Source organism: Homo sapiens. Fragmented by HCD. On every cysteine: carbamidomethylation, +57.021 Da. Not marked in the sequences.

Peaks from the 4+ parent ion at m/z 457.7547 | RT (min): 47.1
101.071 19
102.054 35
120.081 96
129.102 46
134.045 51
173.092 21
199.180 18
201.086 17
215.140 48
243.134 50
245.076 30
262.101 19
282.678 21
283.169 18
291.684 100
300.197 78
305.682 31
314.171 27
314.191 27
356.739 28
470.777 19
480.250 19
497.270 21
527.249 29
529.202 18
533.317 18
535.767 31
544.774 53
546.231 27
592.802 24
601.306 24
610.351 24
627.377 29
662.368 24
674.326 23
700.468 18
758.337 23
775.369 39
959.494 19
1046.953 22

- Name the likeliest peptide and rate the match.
  KKQELLEALTKHFQD - 99%

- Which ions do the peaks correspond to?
  101.07 = imm(Q); 102.05 = imm(E); 120.08 = imm(F); 129.10 = b2++; 134.05 = y1; 173.09 = internal EA-CO; 201.09 = internal EA; 215.14 = internal LT; 243.13 = internal EL; 245.08 = y2-NH3; 262.10 = y2; 305.68 = b5-NH3++; 314.17 = internal LEA; 314.19 = b5++; 470.78 = b8++; 480.25 = y8++; 497.27 = b4-NH3; 529.20 = y4-NH3; 535.77 = y9-H2O++; 544.77 = y9++; 546.23 = y4; 592.80 = y10-NH3++; 601.31 = y10++; 610.35 = b5-NH3; 627.38 = b5; 674.33 = y5; 758.34 = y6-NH3; 775.37 = y6; 959.49 = y8